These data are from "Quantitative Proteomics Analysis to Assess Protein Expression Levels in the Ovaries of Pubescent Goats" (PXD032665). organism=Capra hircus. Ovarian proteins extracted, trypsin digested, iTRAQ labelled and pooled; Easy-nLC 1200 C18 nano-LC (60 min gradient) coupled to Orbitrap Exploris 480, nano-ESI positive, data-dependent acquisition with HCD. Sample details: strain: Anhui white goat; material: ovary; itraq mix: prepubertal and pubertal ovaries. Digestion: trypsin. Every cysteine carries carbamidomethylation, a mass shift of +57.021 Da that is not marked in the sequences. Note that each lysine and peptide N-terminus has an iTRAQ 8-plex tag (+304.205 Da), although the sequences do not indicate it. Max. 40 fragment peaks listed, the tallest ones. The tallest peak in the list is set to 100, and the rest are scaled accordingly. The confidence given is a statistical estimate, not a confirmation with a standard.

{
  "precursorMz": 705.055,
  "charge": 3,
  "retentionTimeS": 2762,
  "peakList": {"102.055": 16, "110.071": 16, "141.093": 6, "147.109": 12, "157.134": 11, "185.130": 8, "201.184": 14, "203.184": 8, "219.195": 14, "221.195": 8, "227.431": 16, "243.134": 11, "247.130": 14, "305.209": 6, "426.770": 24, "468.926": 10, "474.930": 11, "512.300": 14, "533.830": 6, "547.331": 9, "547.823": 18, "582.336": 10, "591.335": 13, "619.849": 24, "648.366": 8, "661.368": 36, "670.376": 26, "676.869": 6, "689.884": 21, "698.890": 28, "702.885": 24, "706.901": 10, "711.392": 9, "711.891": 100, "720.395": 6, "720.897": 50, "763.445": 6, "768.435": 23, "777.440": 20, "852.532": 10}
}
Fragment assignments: 247.130: y(2) | 852.532: b(2) | 426.770: b(2)++ | 512.300: b(4)++ | 547.823: b(5)++ | 591.335: b(6)++ | 619.849: b(7)++ | 670.376: b(8)++ | 720.897: b(9)++ | 777.440: b(10)++ | 582.336: b(6)-H2O++ | 661.368: b(8)-H2O++ | 711.891: b(9)-H2O++ | 768.435: b(10)-H2O++ | 157.134: internal-AL-CO | 185.130: internal-AL | 243.134: internal-LE | 102.055: imm. E | 305.209: tag ion
Proposed sequence: KDGNASGTTLLEALD (prob. 99%)
Modifications: only the fixed ones
Molecular formula: C76[13C]14H153N23[15N]2O32
Cleavages seen: 9 of 14
Neutral mass: 2112.143 Da
Specificity: one end was not made by the enzyme
Order not shown by the fragments: K1-D2, G3-N4, L11-A13, L14-D15